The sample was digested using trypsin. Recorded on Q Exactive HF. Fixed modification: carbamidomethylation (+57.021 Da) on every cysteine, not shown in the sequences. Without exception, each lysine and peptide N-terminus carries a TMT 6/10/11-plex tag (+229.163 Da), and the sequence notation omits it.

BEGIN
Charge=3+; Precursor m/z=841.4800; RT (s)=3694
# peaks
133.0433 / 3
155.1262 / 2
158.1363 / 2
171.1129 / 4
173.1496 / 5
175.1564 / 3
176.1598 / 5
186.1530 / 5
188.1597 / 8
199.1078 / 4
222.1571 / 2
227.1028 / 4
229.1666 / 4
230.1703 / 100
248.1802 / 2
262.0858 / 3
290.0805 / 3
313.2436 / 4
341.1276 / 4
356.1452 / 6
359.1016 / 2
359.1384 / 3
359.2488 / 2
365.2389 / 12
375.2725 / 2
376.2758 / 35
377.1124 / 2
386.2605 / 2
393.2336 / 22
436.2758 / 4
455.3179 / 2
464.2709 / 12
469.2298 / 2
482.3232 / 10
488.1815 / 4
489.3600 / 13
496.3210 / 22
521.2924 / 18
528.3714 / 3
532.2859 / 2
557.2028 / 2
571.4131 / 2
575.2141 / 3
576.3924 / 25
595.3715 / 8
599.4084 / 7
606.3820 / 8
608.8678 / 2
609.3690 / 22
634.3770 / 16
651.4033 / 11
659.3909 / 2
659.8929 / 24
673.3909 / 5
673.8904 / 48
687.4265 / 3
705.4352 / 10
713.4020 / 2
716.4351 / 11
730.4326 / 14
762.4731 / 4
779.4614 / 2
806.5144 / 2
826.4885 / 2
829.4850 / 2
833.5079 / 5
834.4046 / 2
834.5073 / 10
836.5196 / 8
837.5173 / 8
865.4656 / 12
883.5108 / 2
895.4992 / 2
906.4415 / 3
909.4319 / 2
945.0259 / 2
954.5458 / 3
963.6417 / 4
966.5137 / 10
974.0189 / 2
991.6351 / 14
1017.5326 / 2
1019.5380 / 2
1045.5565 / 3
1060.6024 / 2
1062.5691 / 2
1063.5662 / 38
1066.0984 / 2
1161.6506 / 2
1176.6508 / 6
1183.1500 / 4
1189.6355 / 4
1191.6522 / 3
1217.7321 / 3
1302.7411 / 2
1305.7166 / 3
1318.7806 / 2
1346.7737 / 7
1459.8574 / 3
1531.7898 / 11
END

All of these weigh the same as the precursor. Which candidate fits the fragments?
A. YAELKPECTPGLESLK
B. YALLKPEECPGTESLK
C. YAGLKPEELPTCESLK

Best fit: C
b and y ions matched to peaks: 8 for A, 8 for B and 26 for C.

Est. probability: 99%
Fragment annotation:
  133.0433 immonium C(cam)
  171.1129 internal-GL
  199.1078 internal-PT
  227.1028 internal-PE
  230.1703 whole tag
  262.0858 internal-TC
  290.0805 internal-CE
  341.1276 internal-PTC-H2O
  356.1452 internal-PEE
  359.1016 internal-CES-H2O
  359.1384 internal-PTC
  359.2488 y1-NH3
  365.2389 a1
  376.2758 y1
  377.1124 internal-CES
  393.2336 b1
  436.2758 a2
  455.3179 internal-KP
  464.2709 b2
  469.2298 internal-PEEL
  488.1815 internal-PTCE
  489.3600 y2
  496.3210 b5^2
  521.2924 b3
  528.3714 internal-GLK
  532.2859 y7^2
  575.2141 internal-PTCES
  576.3924 y3
  599.4084 internal-AGLK
  606.3820 a4
  609.3690 b7^2
  634.3770 b4
  673.8904 b8^2
  687.4265 y4-H2O
  705.4352 y4
  713.4020 internal-KPEE
  730.4326 b9^2
  829.4850 b11^2
  865.4656 y5
  945.0259 y12^2
  963.6417 a5
  966.5137 y6
  974.0189 b13^2
  991.6351 b5
  1017.5326 b14^2
  1045.5565 y7-H2O
  1063.5662 y7
  1176.6508 y8
  1217.7321 b7
  1318.7806 a8
  1346.7737 b8
  1459.8574 b9
  1531.7898 y11